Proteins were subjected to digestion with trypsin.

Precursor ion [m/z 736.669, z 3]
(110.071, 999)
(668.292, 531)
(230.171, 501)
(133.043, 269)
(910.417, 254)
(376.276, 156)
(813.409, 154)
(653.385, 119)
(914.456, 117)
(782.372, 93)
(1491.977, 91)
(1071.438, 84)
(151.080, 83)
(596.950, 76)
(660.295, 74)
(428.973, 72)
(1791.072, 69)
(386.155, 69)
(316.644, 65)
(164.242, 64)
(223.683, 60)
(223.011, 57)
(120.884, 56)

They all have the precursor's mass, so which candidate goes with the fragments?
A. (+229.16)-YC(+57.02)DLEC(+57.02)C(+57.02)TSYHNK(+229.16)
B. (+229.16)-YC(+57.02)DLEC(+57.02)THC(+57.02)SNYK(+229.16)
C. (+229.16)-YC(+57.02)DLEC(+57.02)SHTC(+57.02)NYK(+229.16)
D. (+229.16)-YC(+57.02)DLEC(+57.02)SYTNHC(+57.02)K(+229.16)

C

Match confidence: 99%
Peak labels:
- 110.071: H immonium
- 133.043: C(cam) immonium
- 230.171: whole tag
- 376.276: y(1)
- 653.385: y(3)
- 668.292: b(3)
- 813.409: y(4)
- 910.417: b(5)
- 914.456: y(5)